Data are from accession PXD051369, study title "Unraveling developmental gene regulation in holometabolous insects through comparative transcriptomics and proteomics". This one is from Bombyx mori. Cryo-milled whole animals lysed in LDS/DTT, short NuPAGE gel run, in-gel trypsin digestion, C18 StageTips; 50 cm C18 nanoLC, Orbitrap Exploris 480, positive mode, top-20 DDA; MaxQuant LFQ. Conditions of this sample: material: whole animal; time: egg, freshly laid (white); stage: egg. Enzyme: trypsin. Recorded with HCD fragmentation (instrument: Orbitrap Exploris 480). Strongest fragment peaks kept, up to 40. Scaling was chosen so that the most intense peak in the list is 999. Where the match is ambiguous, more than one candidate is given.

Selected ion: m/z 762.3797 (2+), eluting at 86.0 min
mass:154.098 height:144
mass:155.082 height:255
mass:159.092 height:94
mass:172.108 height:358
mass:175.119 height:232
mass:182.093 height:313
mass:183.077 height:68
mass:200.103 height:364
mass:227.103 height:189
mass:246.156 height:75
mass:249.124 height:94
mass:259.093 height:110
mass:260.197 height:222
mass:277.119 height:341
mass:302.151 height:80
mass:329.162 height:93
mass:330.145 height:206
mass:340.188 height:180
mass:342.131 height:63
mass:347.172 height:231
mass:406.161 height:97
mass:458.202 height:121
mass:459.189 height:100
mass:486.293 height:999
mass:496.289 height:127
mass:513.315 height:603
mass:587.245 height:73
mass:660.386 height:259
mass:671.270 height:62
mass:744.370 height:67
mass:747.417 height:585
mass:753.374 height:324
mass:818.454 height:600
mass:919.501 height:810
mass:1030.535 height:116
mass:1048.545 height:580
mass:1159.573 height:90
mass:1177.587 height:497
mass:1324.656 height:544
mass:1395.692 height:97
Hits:
1) QAFEETASFPGLAR (99%)
Modified residues: none; Precursor mass error: +2.1 ppm; Explained intensity: 81%; Bonds covered: 11 of 13; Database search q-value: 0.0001
Peaks accounted for:
  175.119 y1
  246.156 y2
  513.315 y5
  660.386 y6
  747.417 y7
  818.454 y8
  919.501 y9
  1048.545 y10
  1177.587 y11
  1324.656 y12
  1395.692 y13
  200.103 b2
  347.172 b3
  496.289 y5-NH3
  1030.535 y10-H2O
  1159.573 y11-H2O
  182.093 b2-H2O
  183.077 b2-NH3
  329.162 b3-H2O
  330.145 b3-NH3
  458.202 b4-H2O
  459.189 b4-NH3
  587.245 b5-H2O
  172.108 a2
  753.374 precursor-H2O++
  155.082 internal PG
  249.124 internal FE-CO
  259.093 internal EE
  277.119 internal FE
  302.151 internal FPG
  406.161 internal FEE